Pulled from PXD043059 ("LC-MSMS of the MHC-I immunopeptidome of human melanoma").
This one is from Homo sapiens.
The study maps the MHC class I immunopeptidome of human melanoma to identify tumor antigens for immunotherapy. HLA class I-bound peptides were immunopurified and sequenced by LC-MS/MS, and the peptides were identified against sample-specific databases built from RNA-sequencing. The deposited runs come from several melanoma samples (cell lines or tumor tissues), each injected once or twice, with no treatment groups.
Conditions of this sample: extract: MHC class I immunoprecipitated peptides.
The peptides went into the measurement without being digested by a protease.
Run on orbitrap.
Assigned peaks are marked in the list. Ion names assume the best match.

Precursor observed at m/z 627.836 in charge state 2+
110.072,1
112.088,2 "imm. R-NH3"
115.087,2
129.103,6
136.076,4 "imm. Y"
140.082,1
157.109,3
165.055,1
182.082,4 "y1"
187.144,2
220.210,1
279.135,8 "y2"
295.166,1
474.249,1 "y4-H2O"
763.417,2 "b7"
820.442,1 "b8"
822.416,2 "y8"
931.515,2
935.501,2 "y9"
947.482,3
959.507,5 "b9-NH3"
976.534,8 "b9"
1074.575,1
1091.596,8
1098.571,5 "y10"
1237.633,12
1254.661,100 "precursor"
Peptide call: RYLSAATGRPY
Match confidence: 0.99
Also possible: n/a
Mods: none
Elemental formula: C56H87N17O16
Theoretical neutral mass: 1253.6517 Da
Matched intensity: 76%
Bond coverage: 7 of 10
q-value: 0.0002
Source protein: Protein FMC1 homolog (FMC1, Q96HJ9)
Observed mass: 1253.657 Da